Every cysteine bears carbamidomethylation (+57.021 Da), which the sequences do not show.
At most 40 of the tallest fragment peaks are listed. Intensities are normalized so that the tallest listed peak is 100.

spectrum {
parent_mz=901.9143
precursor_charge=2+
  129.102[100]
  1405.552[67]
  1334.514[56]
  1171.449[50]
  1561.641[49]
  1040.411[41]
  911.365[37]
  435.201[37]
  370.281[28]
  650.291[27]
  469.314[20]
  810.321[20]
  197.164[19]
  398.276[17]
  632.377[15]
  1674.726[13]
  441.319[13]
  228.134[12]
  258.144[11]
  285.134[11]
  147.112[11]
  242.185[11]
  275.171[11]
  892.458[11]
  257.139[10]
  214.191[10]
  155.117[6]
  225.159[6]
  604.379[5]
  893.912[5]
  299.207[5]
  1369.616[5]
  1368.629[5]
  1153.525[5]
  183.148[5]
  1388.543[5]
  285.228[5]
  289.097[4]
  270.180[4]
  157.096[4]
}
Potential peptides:
1. KIGVAYMETCSQCQK 0.99
Mods: only the fixed ones
Bonds covered: 13 of 14
Fragment annotation: 129.102 [y1-H2O], 1405.552 [y11], 1334.514 [y10], 1171.449 [y9], 1561.641 [y13], 1040.411 [y8], 911.365 [y7], 435.201 [y3], 370.281 [a4], 650.291 [y5], 469.314 [b5], 810.321 [y6], 398.276 [b4], 632.377 [b6], 1674.726 [y14], 441.319 [a5], 228.134 [int GVA], 258.144 [y2-NH3], 147.112 [y1], 242.185 [b2], 275.171 [y2], 892.458 [b8], 214.191 [a2], 225.159 [b2-NH3], 604.379 [a6], 299.207 [b3], 1369.616 [b12 M+1], 1368.629 [b12], 289.097 [int QC], 270.180 [int IGV], 157.096 [int GV]

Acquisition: Origin (species): Xenopus tropicalis. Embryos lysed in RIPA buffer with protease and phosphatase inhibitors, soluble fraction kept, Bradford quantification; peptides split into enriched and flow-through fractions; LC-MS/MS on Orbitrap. Sample conditions: material: whole embryo lysate, soluble fraction; genotype: mink1 crispant; treatment: Cas9 with mink1 sgRNA injection; time: stage 12. The mass spectrometer was LTQ Orbitrap Elite.